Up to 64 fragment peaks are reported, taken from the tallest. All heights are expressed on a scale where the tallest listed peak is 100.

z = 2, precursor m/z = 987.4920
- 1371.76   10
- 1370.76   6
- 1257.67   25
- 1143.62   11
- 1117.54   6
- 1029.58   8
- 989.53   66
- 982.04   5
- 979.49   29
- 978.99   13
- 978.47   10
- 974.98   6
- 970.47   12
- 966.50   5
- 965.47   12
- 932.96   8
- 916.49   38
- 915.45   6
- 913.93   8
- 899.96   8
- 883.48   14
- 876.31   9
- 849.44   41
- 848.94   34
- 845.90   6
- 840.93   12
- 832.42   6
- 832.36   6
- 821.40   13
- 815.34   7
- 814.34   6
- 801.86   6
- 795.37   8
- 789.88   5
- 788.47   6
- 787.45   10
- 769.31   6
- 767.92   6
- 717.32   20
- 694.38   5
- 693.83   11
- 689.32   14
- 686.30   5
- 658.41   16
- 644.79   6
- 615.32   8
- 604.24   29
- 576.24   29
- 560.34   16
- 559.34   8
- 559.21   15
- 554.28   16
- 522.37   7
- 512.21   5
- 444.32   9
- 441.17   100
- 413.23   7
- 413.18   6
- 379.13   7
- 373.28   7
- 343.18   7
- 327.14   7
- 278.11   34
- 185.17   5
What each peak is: 441.17 [b3], 849.44 [y14++ M+1], 916.49 [y8], 278.11 [b2], 848.94 [y14++], 604.24 [b4], 979.49 [parent-NH3++ M+1], 576.24 [a4], 1257.67 [y11], 717.32 [b5], 658.41 [y6], 689.32 [a5], 978.99 [parent-NH3++], 1143.62 [y10], 787.45 [y7], 444.32 [y4], 559.34 [y5], 1029.58 [y9], 373.28 [y3], 814.34 [b6-NH3], 1370.76 [y12], 413.18 [a3]
Proposed peptides:
- YNYYINNLEEVDALLK (prob. 0.99)
Share of listed intensity explained: 55%
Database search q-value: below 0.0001
Neutral mass: 1972.969 Da

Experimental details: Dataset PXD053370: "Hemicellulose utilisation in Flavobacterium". Material from Flavobacterium sp. F52 was analysed. Cultures harvested at mid-late growth, lysed by boiling in LDS buffer, single SDS-PAGE gel band excised, reduced/alkylated, trypsin digested; nanoLC-ESI-MS/MS on Orbitrap Fusion, 60 min gradient, 25 cm column; MaxQuant LFQ. Sample details: material: whole cells; medium: minimal A medium with glucose. Proteins were cut into peptides with trypsin. Tandem mass spectra were obtained on Orbitrap Fusion.